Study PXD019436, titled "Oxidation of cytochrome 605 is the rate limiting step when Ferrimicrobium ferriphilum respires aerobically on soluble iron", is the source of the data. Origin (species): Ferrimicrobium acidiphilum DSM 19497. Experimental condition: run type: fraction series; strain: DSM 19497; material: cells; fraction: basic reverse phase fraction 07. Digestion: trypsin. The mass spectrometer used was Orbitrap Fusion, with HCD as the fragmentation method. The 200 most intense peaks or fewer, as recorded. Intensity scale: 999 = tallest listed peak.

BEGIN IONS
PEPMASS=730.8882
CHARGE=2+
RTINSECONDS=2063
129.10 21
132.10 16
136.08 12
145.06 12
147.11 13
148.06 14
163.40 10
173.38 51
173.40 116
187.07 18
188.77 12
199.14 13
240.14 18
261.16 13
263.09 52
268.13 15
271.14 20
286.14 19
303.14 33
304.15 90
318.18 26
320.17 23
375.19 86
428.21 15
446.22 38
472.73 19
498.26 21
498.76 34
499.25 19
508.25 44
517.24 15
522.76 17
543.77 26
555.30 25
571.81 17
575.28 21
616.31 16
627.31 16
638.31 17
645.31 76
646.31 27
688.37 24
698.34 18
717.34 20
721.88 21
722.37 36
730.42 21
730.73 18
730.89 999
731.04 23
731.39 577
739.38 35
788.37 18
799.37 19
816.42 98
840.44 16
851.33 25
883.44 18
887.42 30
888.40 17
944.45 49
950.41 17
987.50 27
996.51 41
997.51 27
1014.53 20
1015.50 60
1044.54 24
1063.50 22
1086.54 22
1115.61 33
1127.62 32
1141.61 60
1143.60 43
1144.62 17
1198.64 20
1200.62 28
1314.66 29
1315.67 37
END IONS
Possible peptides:
1) YRPLYFFGVGNK 99%
Mods: none
Monoisotopic mass: 1459.7612 Da
Intensity explained: 55%
From protein: Periplasmic oligopeptide-binding protein (oppA, A0A0D8FXN5)
Precursor neutral mass: 1459.762 Da
Residues the ladder does not order: Y1-R2, P3-F6
Annotated peaks:
| m/z | ion |
|---|---|
| 147.11 | y1 |
| 261.16 | y2 |
| 318.18 | y3 |
| 1141.61 | y10 |
| 320.17 | b2 |
| 840.44 | b6 |
| 987.50 | b7 |
| 1044.54 | b8 |
| 522.76 | b8^2 |
| 1143.60 | b9 |
| 1200.62 | b10 |
| 1314.66 | b11 |
| 129.10 | y1-H2O |
| 303.14 | b2-NH3 |
| 1115.61 | a9 |
| 721.88 | prec-H2O^2 |
| 722.37 | prec-NH3^2 |
| 730.89 | prec^2 |
| 136.08 | Y immonium |
| 731.39 | prec^2 iso1 |
| 1144.62 | b9 iso1 |
| 1315.67 | b11 iso1 |